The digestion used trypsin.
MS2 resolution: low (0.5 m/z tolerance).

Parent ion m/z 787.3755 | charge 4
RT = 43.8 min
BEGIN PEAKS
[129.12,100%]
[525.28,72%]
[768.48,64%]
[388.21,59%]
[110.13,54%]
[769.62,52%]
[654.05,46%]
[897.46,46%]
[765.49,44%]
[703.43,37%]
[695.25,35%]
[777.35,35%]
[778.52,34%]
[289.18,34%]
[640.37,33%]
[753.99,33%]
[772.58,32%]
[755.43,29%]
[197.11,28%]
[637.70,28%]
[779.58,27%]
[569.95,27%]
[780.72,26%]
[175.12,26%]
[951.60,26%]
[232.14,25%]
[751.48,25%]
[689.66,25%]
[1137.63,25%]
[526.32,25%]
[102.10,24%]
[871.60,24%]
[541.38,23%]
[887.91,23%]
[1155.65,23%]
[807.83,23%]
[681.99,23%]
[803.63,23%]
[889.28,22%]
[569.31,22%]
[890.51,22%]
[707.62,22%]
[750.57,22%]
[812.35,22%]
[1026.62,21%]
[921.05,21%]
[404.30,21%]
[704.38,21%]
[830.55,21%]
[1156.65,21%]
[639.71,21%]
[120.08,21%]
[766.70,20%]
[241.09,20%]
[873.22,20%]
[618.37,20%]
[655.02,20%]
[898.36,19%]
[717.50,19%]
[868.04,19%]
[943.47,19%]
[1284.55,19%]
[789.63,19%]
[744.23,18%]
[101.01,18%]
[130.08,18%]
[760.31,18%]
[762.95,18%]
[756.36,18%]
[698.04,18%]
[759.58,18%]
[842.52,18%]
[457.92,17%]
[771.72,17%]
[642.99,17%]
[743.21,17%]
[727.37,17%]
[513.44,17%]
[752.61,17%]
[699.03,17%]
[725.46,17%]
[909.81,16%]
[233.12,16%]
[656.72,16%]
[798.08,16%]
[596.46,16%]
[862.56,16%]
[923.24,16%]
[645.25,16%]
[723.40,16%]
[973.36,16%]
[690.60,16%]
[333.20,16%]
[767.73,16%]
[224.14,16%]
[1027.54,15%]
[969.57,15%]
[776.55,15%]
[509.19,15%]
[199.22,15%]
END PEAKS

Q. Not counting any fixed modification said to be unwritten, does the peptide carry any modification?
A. No, none to report.

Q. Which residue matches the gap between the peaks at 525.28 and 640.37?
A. A difference of 115.09 is observed; it matches aspartate (D), residue mass 115.03.

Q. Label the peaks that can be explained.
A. 525.28 = y5; 768.48 = y7; 388.21 = y4; 110.13 = Imm-H; 654.05 = b12++; 897.46 = y8; 703.43 = b13++; 640.37 = y6; 569.95 = b10++; 175.12 = y1; 232.14 = y2; 526.32 = y5 isotope; 871.60 = y15++; 541.38 = b9++; 1155.65 = y10; 803.63 = b15++; 1026.62 = y9; 921.05 = y16++; 830.55 = b7; 1156.65 = y10 isotope; 120.08 = Imm-F; 618.37 = b11++; 898.36 = y8 isotope; 1284.55 = y11; 642.99 = y11++; 1027.54 = y9 isotope

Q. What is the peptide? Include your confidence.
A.
- KLLFQEAHNGPAVEAQEEEEEQDHGVGR (confident, 99%)